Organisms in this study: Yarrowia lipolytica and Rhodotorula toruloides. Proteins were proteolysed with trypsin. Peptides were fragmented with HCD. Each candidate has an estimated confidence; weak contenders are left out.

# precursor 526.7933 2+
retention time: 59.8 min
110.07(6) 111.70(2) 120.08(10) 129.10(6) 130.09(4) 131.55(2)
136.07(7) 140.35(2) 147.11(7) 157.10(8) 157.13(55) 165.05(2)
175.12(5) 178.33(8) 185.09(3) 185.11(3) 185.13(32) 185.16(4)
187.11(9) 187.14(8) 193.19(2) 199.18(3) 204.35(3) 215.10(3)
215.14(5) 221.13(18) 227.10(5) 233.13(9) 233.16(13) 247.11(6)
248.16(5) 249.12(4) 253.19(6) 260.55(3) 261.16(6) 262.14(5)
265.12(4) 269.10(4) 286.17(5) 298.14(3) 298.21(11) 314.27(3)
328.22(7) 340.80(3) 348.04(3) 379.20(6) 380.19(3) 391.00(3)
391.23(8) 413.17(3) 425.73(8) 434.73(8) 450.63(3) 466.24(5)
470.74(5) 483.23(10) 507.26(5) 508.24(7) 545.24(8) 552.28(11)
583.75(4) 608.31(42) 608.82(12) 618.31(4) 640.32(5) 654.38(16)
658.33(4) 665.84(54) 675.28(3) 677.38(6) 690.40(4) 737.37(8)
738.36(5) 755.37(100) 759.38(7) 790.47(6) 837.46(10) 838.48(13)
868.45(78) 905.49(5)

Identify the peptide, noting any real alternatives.
ALIFTQMTK
Posterior probability: 99%
Other possibilities: none

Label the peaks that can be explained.
120.08 = imm F, 129.10 = y1-H2O, 130.09 = y1-NH3, 147.11 = y1, 157.13 = a2, 185.13 = b2, 221.13 = internal-FT-CO, 233.16 = internal-IF-CO, 248.16 = y2, 249.12 = internal-FT, 261.16 = internal-IF, 298.21 = b3, 379.20 = y3, 425.73 = y7-H2O(2+), 434.73 = y7(2+), 507.26 = y4, 608.31 = y5, 737.37 = y6-H2O, 738.36 = y6-NH3, 755.37 = y6, 868.45 = y7

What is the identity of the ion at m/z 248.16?
The peak at m/z 248.16 is the ion y2, which here means the last 2 residues (TK), charge 1+.